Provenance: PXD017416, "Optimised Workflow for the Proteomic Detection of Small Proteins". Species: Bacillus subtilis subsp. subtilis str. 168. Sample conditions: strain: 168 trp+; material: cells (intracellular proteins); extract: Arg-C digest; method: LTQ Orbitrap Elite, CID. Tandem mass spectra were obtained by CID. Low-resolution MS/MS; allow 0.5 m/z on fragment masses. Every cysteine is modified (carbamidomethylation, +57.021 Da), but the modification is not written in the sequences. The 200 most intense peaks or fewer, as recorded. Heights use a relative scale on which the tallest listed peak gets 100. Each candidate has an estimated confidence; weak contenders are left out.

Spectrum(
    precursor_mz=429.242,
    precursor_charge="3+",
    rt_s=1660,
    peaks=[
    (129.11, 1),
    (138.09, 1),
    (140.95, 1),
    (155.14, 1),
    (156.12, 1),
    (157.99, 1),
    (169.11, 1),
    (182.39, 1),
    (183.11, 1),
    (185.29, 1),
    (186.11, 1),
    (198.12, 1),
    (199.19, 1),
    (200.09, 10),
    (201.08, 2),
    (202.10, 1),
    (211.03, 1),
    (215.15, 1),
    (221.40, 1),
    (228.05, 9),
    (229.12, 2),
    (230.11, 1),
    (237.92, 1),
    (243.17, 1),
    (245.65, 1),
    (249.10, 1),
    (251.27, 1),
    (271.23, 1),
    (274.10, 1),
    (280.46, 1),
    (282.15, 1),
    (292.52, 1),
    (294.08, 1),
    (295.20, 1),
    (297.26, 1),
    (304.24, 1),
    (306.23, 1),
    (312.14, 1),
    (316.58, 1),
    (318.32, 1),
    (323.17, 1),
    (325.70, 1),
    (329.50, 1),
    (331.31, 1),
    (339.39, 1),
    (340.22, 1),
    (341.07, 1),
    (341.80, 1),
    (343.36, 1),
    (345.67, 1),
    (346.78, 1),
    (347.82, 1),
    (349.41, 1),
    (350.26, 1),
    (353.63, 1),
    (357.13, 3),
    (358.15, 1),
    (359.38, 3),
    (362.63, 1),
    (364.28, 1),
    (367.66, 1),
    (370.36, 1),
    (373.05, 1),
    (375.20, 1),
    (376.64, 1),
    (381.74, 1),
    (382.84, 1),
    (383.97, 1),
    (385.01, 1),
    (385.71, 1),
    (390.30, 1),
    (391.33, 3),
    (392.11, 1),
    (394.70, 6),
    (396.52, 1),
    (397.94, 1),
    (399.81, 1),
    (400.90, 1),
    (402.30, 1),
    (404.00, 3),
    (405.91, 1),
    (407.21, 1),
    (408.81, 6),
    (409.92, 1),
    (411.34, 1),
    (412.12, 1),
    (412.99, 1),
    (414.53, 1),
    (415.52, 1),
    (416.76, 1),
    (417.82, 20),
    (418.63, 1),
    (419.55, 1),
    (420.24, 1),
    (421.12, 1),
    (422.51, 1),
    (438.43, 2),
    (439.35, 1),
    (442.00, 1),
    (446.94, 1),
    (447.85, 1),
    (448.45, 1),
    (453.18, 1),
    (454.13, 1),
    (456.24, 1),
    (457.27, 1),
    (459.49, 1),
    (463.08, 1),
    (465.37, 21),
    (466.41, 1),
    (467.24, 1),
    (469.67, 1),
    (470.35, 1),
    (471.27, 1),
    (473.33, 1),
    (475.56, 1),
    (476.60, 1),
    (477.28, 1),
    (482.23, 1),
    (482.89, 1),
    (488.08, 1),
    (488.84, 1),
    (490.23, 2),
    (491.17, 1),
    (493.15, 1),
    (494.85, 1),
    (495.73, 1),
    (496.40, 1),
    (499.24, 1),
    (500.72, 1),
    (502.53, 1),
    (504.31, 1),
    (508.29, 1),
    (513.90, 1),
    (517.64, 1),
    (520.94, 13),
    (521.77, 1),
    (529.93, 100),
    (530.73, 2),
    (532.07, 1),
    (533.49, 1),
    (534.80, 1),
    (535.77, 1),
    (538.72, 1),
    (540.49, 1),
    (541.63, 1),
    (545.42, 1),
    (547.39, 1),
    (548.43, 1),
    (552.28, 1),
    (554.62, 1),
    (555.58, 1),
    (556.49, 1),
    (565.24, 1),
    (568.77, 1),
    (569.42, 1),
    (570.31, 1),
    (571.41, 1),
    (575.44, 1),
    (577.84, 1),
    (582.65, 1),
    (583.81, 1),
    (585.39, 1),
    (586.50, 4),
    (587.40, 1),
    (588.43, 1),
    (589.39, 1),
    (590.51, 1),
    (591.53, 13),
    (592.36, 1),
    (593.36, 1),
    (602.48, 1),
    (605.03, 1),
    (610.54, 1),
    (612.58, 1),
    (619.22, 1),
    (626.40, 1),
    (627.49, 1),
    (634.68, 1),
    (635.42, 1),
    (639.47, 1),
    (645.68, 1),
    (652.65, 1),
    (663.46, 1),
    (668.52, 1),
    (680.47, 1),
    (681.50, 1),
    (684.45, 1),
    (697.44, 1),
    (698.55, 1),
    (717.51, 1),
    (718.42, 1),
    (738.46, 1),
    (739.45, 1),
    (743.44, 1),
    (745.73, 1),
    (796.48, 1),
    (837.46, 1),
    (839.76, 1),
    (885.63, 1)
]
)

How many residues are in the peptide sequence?
11 residues.

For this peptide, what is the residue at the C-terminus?
Arginine [R].

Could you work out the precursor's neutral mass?
Taking the proton mass 1.00728 off the m/z and then multiplying by 3 gives 1284.704 Da.

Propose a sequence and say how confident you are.
1. NLEIVKVDAER, 0.99

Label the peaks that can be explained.
490.23 is y4, 359.38 is y6^2, 408.81 is y7^2, 465.37 is y8^2, 529.93 is y9^2, 586.50 is y10^2, 391.33 is y10^3, 228.05 is b2, 520.94 is y9-H2O^2, 200.09 is a2, 491.17 is y4 M+1

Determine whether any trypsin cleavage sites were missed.
1; cleavage was missed after K6.